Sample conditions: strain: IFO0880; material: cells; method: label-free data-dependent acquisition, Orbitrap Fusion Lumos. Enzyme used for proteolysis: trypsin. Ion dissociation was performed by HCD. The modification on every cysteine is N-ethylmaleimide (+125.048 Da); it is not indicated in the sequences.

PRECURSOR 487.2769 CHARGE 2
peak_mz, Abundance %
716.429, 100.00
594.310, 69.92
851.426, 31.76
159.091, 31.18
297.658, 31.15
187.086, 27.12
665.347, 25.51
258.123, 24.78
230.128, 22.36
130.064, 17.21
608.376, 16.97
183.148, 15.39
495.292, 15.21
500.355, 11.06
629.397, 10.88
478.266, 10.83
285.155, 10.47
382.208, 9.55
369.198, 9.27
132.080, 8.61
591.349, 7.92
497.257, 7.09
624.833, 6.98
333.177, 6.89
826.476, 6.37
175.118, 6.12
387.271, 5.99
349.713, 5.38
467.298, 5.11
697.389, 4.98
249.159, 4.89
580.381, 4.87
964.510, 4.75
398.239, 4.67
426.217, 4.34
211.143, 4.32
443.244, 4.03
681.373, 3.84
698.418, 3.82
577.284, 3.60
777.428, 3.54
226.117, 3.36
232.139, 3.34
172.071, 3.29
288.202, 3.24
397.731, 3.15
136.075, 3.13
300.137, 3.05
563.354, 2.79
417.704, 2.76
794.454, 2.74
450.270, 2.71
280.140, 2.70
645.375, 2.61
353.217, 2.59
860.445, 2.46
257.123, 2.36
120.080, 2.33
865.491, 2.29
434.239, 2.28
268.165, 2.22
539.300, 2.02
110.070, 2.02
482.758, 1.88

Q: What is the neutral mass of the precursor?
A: It is 972.539 Da, since (m/z − 1.00728) × 2 gives that value.

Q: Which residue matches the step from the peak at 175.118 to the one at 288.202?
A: Gap 113.084: leucine or isoleucine (L/I), residue mass 113.084.

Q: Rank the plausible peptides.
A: AWSELVIR
Estimated probability: 0.99
Runners-up: none in contention

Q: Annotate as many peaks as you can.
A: 159.09 imm W, 175.12 y1, 230.13 a2, 258.12 b2, 288.20 y2, 349.71 y6-H2O++, 387.27 y3, 443.24 y7-NH3++, 478.27 precursor-H2O++, 500.36 y4, 629.40 y5, 698.42 y6-H2O, 716.43 y6

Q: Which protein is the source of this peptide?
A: Uncharacterized protein (Rt10032_c08g3505, A0A511KGI9, Rhodotorula toruloides), residues 85 to 92 (not unique: other genes encoding it, 2).

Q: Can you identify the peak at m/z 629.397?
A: Assignment for m/z 629.397: y5, i.e. the last 5 residues (ELVIR), charge 1+.

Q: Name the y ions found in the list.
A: y1, y2, y3, y4, y5 and y6.

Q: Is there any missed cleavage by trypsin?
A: None were missed.